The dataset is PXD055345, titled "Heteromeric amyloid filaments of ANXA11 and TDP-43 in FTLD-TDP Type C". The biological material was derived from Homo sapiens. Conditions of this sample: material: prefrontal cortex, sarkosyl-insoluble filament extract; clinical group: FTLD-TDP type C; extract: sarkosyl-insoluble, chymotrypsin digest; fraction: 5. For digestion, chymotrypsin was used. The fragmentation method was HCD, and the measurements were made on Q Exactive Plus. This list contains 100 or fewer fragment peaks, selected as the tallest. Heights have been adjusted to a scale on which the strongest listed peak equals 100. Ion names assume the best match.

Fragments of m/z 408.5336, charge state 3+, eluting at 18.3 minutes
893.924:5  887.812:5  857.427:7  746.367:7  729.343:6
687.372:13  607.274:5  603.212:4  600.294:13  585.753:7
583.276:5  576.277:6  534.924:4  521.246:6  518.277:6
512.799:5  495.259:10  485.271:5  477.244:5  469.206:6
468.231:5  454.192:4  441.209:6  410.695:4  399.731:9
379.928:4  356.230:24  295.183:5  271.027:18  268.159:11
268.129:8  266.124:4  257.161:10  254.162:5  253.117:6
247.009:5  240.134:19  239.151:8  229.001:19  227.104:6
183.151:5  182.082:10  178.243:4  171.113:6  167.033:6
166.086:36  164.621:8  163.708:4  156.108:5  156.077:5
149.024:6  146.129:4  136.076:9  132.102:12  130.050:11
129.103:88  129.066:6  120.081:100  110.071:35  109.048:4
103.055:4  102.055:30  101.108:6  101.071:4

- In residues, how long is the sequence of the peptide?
  10 residues in total.

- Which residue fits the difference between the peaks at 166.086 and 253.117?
  The gap is 87.031, which matches serine (S), residue mass 87.032.

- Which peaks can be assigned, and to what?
  166.086 is y1; 253.117 is y2; 495.259 is y4; 257.161 is b2; 356.230 is b3; 485.271 is b4; 600.294 is b5; 729.343 is b6; 857.427 is b7; 477.244 is y4-H2O; 607.274 is y5-NH3; 239.151 is b2-H2O; 240.134 is b2-NH3; 120.081 is b2-H2O(2+); 583.276 is b5-NH3; 521.246 is b9-NH3(2+); 101.108 is a1; 101.071 is Q immonium; 102.055 is E immonium

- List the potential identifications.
  1. KQVEDEKNSF: firm

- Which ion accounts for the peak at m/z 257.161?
  m/z 257.161 is labelled b2, which refers to the first 2 residues (KQ), charge 1+.

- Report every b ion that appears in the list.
  b2, b3, b4, b5, b6 and b7.

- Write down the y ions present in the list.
  y1, y2 and y4.

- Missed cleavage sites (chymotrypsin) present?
  Missed cleavages: none.